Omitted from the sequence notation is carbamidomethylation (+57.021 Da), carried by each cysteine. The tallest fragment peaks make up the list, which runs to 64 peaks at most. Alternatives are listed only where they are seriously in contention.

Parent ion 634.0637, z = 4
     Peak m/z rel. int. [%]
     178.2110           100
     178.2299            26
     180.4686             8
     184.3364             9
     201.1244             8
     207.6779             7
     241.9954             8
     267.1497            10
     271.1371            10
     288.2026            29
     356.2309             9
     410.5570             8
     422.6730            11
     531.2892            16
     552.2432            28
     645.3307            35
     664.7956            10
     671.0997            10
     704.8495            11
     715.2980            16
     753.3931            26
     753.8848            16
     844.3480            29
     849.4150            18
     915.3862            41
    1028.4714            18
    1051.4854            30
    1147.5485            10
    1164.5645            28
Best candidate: HGEIDYEAIVK[+114.0429]LSDGFNGADLR (confidence 0.99)
Molecular formula: C110H169N31O38
Theoretical neutral mass: 2532.2245 Da
Mass error: +0.5 ppm
Share of listed intensity explained: 60%
Backbone bonds with an ion: 11 of 21
From protein: 26S proteasome regulatory subunit 10B (PSMC6, P62333)
Protein positions: 323-344
Organism: Homo sapiens
Assignments: 201.1244 (int. LS), 288.2026 (y2), 356.2309 (int. K[+114.0429]L), 422.6730 (b7^2), 531.2892 (y5), 552.2432 (b5), 645.3307 (y6), 715.2980 (b6), 753.3931 (y13^2), 844.3480 (b7), 849.4150 (y8), 915.3862 (b8), 1028.4714 (b9), 1051.4854 (y10), 1147.5485 (y11-NH3), 1164.5645 (y11)

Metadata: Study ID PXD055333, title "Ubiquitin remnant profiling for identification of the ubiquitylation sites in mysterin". The origin of the sample is Homo sapiens. Sample details: strain: HEK293T; material: cells; genotype: mysterin RING finger mutant (H4014N) overexpression; extract: K-ε-GG ubiquitin remnant peptide enrichment. The protein sample was treated with trypsin for digestion. MS instrument: Orbitrap Fusion Lumos | fragmentation: HCD.